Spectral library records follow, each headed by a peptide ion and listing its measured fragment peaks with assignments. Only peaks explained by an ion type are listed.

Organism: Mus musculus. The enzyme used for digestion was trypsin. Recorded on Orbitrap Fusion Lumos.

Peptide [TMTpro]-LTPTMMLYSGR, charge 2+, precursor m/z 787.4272
104.0531	40	Imm-M
112.0880	25	Imm-R-NH3
136.0765	49	Imm-Y
158.0938	23	y1-NH3
175.1199	77	y1
302.1513	17	y3-NH3
305.2170	51	whole tag
330.1481	22	internal PTM
390.3072	46	a1
418.3018	72	b1
461.1916	33	internal PTMM
482.2355	22	y4
519.3506	34	b2
574.2737	35	internal PTMML
717.4517	21	b4
726.3640	19	y6
848.4863	40	b5
979.5324	47	b6
1055.5050	100	y9
1156.5684	60	y10
Reliability: very high

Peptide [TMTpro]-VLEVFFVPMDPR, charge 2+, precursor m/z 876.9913
112.0874	2	Imm-R-NH3
120.0813	5	Imm-F
158.0928	3	y1-NH3
175.1198	22	y1
254.1626	3	y2-H2O
255.1450	7	y2-NH3
272.1731	100	y2
305.2166	5	whole tag
344.1286	1	internal PMD
376.2914	5	a1
404.2849	10	b1
517.3689	5	b2
618.4158	2	a3
646.4136	13	b3
717.4860	1	a4
745.4827	8	b4
892.5527	7	b5
1011.6225	1	a6
1039.6190	3	b6
1040.6246	4	b6 isotope
Reliability: very high

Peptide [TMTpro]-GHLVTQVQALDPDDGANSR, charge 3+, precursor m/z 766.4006
101.0718	10	Imm-Q
110.0725	13	Imm-H
175.1205	27	y1
230.1154	12	internal TQ
250.1528	28	b2²⁺
306.6951	47	b3²⁺
356.2286	26	b4²⁺
397.7505	43	b5-H2O²⁺
406.7519	14	b5²⁺
461.7830	12	b6-H2O²⁺
470.7828	47	b6²⁺
471.2948	12	a2
499.2967	60	b2
504.2540	38	y5
520.3182	14	b7²⁺
612.3837	34	b3
619.2803	34	y6
711.4480	21	b4
794.4893	8	b5-H2O
831.3606	100	y8
946.3911	12	y9
Reliability: very high